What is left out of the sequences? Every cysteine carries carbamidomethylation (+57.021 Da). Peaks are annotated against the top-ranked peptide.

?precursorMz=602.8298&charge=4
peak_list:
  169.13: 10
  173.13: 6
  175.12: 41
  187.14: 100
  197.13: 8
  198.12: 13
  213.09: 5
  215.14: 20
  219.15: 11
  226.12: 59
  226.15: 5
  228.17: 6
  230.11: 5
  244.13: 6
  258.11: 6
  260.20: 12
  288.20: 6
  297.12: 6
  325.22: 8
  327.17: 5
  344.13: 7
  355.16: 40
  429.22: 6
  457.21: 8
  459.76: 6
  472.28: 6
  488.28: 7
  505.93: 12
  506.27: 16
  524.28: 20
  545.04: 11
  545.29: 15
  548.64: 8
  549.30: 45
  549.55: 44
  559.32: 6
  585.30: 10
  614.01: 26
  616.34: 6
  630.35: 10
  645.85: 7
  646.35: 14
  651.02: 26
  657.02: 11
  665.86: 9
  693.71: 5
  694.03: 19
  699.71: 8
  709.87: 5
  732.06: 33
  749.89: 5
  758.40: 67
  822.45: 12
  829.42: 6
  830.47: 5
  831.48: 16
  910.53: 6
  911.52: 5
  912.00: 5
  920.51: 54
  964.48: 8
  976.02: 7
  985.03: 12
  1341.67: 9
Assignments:
175.12: y1
187.14: a2
197.13: b2-H2O
198.12: int(PQ-CO)
213.09: int(PD)
215.14: b2
226.12: int(PQ)
226.15: int(KP)
228.17: int(VK)
230.11: int(QE-CO)
244.13: int(KD)
258.11: int(QE)
325.22: int(PVK)
355.16: int(PQE)
459.76: y7++
505.93: y12+++
506.27: y12+++ M+1
524.28: y8++
548.64: y13+++
549.30: y18++++
549.55: y18++++ M+1
614.01: y15+++
645.85: y10++
657.02: y16+++
699.71: y17+++
709.87: y11++
732.06: y18+++
749.89: y12-NH3++
758.40: y12++
822.45: y13++
912.00: y15-NH3++
920.51: y15++
976.02: y16-H2O++
985.03: y16++
Leading candidate: TLPQEPVKPQKDEVLRYPDR [0.99]
Modifications: none
Calculated mass: 2407.2860 Da
Mass error: +1.7 ppm
Intensity explained: 72%
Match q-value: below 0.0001
Measured neutral mass: 2407.290 Da

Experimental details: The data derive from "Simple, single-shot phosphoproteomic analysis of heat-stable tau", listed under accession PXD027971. The study's record names Macaca mulatta and Rattus norvegicus. Sample conditions: material: dorsolateral prefrontal cortex; time: 28.6 years of age; age group: aged; extract: heat-stable fraction, total lysate (unenriched). Proteolysis: trypsin. Mass spectrometer used: Q Exactive.